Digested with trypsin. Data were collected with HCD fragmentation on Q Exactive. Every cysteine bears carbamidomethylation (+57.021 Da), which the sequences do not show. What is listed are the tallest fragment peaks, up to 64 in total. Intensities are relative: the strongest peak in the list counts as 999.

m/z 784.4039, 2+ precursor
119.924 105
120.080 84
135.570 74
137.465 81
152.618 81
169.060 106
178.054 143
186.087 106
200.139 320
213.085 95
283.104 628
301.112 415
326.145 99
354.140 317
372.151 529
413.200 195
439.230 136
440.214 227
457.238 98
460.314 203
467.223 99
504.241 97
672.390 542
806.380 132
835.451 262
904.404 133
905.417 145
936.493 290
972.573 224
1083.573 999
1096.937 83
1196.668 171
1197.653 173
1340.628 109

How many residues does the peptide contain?
Length: 14 residues.

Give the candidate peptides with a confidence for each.
EGNAIFTYPDSLIK
Estimated confidence: 0.99

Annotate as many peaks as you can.
460.314 y4 | 672.390 y6 | 835.451 y7 | 936.493 y8 | 1083.573 y9 | 1196.668 y10 | 301.112 b3 | 372.151 b4 | 169.060 b2-18 | 283.104 b3-18 | 354.140 b4-18 | 467.223 b5-18 | 186.087 internal-NA | 213.085 internal-PD | 413.200 internal-PDSL | 120.080 imm. F